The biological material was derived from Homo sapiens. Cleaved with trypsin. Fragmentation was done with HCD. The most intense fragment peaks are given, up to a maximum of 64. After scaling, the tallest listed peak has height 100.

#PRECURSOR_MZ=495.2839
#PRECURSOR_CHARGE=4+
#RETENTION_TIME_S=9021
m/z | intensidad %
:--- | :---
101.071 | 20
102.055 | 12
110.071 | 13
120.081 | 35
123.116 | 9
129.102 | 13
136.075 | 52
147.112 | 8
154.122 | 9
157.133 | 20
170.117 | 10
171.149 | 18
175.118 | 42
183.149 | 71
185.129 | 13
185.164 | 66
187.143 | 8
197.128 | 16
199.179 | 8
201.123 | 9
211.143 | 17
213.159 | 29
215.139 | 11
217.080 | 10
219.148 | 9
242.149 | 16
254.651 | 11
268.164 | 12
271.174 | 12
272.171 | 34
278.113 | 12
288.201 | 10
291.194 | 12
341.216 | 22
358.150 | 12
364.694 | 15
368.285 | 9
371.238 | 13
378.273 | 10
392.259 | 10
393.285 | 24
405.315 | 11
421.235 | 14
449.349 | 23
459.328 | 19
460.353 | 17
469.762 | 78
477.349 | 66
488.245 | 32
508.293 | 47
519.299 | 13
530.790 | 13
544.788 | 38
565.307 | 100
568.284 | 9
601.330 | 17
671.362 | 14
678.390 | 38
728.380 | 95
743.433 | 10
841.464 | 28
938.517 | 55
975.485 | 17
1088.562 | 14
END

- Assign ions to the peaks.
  {"y1 +R": 175.118, "y2 +P": 272.171, "y3 +V": 371.238, "y4 +H": 508.293, "y4++": 254.651, "y5 +Y": 671.362, "y6 +G": 728.380, "y6++": 364.694, "y7 +I": 841.464, "y7++": 421.235, "y8 +P": 938.517, "y8++": 469.762, "y9++ +V": 519.299, "b2 +VL": 213.159, "b3 +Q": 341.216, "a2": 185.164, "internal AI-CO": 157.133, "internal PI-CO": 183.149, "internal AI": 185.129, "internal VP": 197.128, "internal LS": 201.123, "internal PI": 211.143, "internal DT": 217.080, "internal LQ": 242.149, "internal PIG": 268.164, "internal GYH": 358.150, "internal PIGYH": 568.284, "Imm-Q": 101.071, "Imm-H": 110.071, "Imm-Y": 136.075}

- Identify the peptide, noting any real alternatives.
  VLQLSDTAIVPIGYHVPR
Confidence: confident, 99%

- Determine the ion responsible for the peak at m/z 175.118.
  That's y1 at m/z 175.118, in other words the last residue (R), charge 1+.

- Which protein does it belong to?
  Coronin-7 (CORO7, P57737), residues 330 to 347.

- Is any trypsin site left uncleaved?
  None were missed.